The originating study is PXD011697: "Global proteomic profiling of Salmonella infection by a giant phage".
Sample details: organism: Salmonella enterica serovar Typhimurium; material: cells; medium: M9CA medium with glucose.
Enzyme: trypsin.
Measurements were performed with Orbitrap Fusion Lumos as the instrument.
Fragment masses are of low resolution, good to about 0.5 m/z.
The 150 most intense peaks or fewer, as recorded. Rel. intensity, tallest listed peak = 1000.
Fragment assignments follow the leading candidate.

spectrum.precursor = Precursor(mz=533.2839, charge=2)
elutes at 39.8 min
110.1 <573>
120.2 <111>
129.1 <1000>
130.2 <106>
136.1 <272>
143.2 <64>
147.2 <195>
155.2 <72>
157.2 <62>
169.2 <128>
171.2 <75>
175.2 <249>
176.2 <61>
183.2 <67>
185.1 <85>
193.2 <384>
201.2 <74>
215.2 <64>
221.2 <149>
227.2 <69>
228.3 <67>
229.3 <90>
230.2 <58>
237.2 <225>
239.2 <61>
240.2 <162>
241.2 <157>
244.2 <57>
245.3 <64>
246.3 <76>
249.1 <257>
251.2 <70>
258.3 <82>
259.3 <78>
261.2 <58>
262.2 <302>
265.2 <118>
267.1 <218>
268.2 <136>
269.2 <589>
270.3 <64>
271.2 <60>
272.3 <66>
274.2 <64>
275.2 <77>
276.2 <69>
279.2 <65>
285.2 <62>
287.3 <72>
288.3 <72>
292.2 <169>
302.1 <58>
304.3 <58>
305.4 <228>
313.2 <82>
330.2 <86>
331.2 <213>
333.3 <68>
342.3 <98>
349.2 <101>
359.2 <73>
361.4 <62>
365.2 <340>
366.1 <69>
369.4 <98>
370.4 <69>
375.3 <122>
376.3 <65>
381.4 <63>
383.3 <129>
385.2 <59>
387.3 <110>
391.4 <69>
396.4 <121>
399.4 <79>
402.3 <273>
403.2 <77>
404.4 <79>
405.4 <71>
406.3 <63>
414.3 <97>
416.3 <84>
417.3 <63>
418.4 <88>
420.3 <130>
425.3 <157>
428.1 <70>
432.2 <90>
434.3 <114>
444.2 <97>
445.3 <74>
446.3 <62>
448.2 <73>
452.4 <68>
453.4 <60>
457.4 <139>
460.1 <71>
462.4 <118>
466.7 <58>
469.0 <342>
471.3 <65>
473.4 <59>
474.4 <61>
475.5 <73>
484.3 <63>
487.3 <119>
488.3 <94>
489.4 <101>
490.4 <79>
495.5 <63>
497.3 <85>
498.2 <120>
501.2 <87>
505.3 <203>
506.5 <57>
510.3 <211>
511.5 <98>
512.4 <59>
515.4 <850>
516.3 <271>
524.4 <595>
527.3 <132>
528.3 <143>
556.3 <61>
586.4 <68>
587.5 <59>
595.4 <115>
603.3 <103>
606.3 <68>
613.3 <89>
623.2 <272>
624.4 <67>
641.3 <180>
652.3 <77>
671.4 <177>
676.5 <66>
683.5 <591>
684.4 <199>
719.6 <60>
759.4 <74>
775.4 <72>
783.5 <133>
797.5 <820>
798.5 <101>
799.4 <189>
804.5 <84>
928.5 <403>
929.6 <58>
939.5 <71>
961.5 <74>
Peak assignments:
175.2,y1 +R
402.3,y3 +LN
515.4,y4 +L
258.3,y4++
586.4,y5 +A
683.5,y6 +P
342.3,y6++
797.5,y7 +N
928.5,y8 +M
269.2,b2 +HM
383.3,b3 +N
157.2,y1-H2O
251.2,b2-H2O
365.2,b3-H2O
759.4,b7-H2O
524.4,prec-H2O++
403.2,y3 isotope
516.3,y4 isotope
684.4,y6 isotope
798.5,y7 isotope
929.6,y8 isotope
Candidate peptides:
1) HMNPALLNR, very strong
Mods: none; Molecular formula: C45H76N16O12S; Calculated monoisotopic mass: 1064.5549 Da; Neutral mass: 1064.553 Da